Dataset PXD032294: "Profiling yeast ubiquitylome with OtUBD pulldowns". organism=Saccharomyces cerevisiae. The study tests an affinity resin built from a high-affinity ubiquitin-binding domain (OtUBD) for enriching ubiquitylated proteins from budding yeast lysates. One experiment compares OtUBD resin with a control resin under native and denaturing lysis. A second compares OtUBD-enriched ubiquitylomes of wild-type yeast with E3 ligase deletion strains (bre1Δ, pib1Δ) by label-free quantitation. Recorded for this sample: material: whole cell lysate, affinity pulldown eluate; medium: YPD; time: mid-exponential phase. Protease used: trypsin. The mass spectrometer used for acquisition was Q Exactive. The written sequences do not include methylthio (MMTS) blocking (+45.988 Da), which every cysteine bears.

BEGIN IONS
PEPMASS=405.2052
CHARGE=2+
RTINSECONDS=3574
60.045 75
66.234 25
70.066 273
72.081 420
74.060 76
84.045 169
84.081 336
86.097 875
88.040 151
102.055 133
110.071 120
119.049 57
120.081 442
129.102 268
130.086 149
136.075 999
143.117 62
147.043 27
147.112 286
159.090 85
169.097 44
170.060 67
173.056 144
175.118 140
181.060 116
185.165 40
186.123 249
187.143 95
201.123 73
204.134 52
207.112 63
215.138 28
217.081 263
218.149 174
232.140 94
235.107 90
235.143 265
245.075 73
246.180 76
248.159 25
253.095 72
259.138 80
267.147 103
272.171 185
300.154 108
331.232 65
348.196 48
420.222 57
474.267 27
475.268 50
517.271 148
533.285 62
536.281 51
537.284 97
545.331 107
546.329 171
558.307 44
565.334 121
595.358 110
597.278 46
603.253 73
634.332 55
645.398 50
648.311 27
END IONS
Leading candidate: DESFLAK (highly likely)
Mods: none; Molecular formula: C36H56N8O13; Matched intensity: 40%; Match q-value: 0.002; Source protein: Exocyst complex component SEC15 (SEC15, P22224); Position in protein: 294-300
Peak annotations:
| m/z | ion |
|---|---|
| 147.11 | y1 |
| 218.15 | y2 |
| 331.23 | y3 |
| 565.33 | y5 |
| 245.08 | b2 |
| 129.10 | y1-H2O |
| 130.09 | y1-NH3 |
| 201.12 | y2-NH3 |
| 88.04 | a1 |
| 217.08 | a2 |
| 60.05 | imm S |
| 84.05 | imm E-H2O |
| 84.08 | imm K-NH3 |
| 86.10 | imm L/I |
| 102.06 | imm E |
| 120.08 | imm F |